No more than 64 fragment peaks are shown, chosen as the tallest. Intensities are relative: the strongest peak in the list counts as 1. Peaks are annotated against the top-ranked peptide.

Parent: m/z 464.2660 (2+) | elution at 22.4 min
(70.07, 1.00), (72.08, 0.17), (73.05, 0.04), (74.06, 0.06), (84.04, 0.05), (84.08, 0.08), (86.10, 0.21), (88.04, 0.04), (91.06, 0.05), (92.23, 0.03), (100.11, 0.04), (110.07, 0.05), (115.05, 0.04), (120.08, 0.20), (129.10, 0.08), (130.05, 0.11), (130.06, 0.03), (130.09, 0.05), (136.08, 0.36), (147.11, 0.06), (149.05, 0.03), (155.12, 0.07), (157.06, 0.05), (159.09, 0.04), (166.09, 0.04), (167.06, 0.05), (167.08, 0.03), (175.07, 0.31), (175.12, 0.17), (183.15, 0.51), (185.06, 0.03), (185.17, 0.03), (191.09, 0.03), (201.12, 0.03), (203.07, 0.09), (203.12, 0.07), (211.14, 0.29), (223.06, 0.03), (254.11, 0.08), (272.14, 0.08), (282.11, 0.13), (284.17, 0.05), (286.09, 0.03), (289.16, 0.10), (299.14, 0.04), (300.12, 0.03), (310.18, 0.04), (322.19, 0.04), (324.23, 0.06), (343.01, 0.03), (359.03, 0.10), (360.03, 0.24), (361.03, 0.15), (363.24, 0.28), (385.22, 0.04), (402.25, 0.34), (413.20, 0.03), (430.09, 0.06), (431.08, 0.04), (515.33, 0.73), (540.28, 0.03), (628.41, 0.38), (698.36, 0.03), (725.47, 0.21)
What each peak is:
imm P 70.07
imm L/I 86.10
a(1) 88.04
a(2) 175.07
y(1) 175.12
int(PL-CO) 183.15
b(2)-H2O 185.06
b(2) 203.07
int(PL) 211.14
y(2)-NH3 272.14
b(3)-H2O 282.11
y(2) 289.16
b(3) 300.12
int(PLL) 324.23
y(6)++ 363.24
y(3)-NH3 385.22
y(3) 402.25
b(4) 413.20
y(4) 515.33
y(5) 628.41
y(6) 725.47
Likeliest peptide: DSPLLINR
Confidence: confident, 99%
Next best: none found
Modified residues: none; Share of listed intensity explained: 63%; Protein match: GH07914p (BG:DS00941.11, Q961T9); Protein positions: 108-115

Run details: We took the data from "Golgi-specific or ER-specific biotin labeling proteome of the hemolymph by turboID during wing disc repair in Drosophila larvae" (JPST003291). The sample was prepared from Drosophila melanogaster. Conditions of this sample: material: larval hemolymph; genotype: fat body Mgat2-V5-TurboID (Golgi-targeted); treatment: wing disc ablation. Peptides were produced with trypsin as the protease. Instrument: Q Exactive, HCD.